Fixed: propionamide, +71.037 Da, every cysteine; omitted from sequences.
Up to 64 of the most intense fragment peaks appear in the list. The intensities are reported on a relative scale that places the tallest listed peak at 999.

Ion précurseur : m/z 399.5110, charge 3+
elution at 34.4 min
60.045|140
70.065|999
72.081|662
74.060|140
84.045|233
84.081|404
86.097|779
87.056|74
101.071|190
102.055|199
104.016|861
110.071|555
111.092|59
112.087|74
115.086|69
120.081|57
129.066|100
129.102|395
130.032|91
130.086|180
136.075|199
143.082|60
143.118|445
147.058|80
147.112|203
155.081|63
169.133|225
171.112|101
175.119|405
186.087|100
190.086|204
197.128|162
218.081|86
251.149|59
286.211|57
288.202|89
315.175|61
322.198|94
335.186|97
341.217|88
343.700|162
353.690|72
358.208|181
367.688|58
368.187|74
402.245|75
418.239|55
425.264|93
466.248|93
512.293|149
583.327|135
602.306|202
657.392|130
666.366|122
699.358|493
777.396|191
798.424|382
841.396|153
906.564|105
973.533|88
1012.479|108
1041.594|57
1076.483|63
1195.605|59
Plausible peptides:
- CYEM[+15.9949]ASHLR | 0.99
PTMs: oxidation on M4
Molecular formula: C49H77N15O16S2
Theoretical neutral mass: 1195.5114 Da
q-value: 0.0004
Protein: Profilin-1 (PFN1, P07737)
Protein positions: 128-136
Measured neutral mass: 1195.511 Da
Order not shown by the fragments: C1-M4
Interpreted peaks:
- S immonium, 60.045
- E-H2O immonium, 84.045
- L/I immonium, 86.097
- E immonium, 102.055
- H immonium, 110.071
- R-NH3 immonium, 112.087
- Y immonium, 136.075
- a1, 147.058
- y1, 175.119
- y2, 288.202
- y3, 425.264
- y4, 512.293
- y5, 583.327
- y6-CH4SO, 666.366
- y7-H2O, 841.396

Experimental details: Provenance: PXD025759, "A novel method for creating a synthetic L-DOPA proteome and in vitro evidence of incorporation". This sample is of Homo sapiens origin. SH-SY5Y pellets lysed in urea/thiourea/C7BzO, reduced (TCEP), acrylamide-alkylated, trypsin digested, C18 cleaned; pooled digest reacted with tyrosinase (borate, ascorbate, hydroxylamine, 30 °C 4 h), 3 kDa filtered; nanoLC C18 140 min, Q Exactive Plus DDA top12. Sample conditions: strain: SH-SY5Y; material: cell lysate tryptic digest (pooled, untreated cells); treatment: none (unconverted control digest); dose: none. Protein digestion was performed with trypsin.